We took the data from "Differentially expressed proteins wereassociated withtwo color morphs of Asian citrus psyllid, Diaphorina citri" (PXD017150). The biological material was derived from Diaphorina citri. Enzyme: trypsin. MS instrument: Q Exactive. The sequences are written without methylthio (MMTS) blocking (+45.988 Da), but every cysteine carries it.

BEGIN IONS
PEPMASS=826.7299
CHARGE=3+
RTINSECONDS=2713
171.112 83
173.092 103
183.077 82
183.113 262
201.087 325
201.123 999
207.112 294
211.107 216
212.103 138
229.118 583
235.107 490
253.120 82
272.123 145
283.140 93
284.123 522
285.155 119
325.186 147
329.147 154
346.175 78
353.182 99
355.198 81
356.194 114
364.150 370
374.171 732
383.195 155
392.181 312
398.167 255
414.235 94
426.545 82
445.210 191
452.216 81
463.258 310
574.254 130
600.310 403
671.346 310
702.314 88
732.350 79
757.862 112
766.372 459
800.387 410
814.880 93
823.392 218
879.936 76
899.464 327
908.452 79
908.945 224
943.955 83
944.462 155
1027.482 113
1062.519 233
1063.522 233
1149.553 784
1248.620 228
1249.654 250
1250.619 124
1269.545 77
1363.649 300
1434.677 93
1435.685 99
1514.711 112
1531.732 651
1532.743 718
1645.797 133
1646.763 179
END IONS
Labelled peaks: {"171.112": "internal GI", "173.092": "internal AE-CO", "183.077": "internal AE-H2O", "201.087": "internal AE", "201.123": "a_2", "207.112": "internal YA-CO", "211.107": "b_2-H2O", "212.103": "internal NP", "229.118": "b_2", "235.107": "internal YA", "272.123": "internal AEA", "283.140": "internal NPA", "284.123": "internal PAD", "285.155": "internal GIN", "325.186": "internal INP", "329.147": "internal AEAG", "356.194": "internal AGIN", "364.150": "internal YAE", "374.171": "b_3-H2O", "383.195": "internal PADV", "392.181": "b_3", "398.167": "internal NPAD", "445.210": "b_4-H2O", "574.254": "b_5-H2O", "600.310": "y_6", "671.346": "y_7", "702.314": "b_7-H2O", "757.862": "y_15-NH3^2", "766.372": "y_15^2", "800.387": "y_8", "814.880": "y_16-NH3^2", "823.392": "y_16^2", "879.936": "y_17^2", "899.464": "y_9", "908.452": "y_18^2", "1062.519": "y_10", "1063.522": "y_10+i", "1149.553": "y_11", "1248.620": "y_12", "1363.649": "y_13", "1434.677": "y_14", "1435.685": "y_14+i", "1514.711": "y_15-NH3", "1531.732": "y_15", "1532.743": "y_15+i"}
Assignment: EVYAEAGINPADVSYVEAHGTGTK (prob. 99%)
Mods: none
Precursor error: -1.3 ppm
Cleavages seen: 15 of 23
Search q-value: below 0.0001
Source protein: Fatty acid synthase (LOC113465291, A0A3Q0J0F2)
Location: 293-316
Taxon: Diaphorina citri